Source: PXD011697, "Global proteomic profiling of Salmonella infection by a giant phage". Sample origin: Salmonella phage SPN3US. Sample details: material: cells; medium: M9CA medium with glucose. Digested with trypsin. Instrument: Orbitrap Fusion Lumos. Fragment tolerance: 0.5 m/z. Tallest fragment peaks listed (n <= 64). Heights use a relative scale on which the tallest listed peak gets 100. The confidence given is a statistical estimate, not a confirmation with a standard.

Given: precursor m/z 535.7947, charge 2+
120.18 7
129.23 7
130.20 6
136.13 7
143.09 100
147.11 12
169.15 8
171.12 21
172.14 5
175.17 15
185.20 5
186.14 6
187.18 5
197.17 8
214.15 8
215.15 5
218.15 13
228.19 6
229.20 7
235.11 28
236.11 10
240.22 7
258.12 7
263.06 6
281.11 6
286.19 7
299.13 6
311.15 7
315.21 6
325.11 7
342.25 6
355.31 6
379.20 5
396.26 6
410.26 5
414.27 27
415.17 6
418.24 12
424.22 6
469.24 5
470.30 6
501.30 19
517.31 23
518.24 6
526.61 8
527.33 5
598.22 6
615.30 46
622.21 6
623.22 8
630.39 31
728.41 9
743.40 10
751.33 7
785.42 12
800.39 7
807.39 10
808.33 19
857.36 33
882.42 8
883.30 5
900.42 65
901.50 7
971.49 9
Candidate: GLDGINSPVAK (99%)
Modified residues: none | Elemental formula: C46H79N13O16 | Precursor mass error: -1.8 ppm | Backbone bonds with an ion: 8 of 10 | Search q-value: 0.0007 | Precursor neutral mass: 1069.575 Da | Residues whose order the peaks leave open: G1-L2, P8-V9
Fragment matches: {"143.09": "a2", "900.42": "y9", "615.30": "y6", "414.27": "y4", "171.12": "b2", "501.30": "y5", "218.15": "y2", "147.11": "y1", "785.42": "y8", "728.41": "y7", "882.42": "y9-H2O", "258.12": "a3", "325.11": "b4-H2O", "901.50": "y9 isotope", "286.19": "b3", "396.26": "y4-H2O", "598.22": "y6-NH3", "315.21": "a4", "415.17": "y4 isotope", "883.30": "y9-H2O isotope"}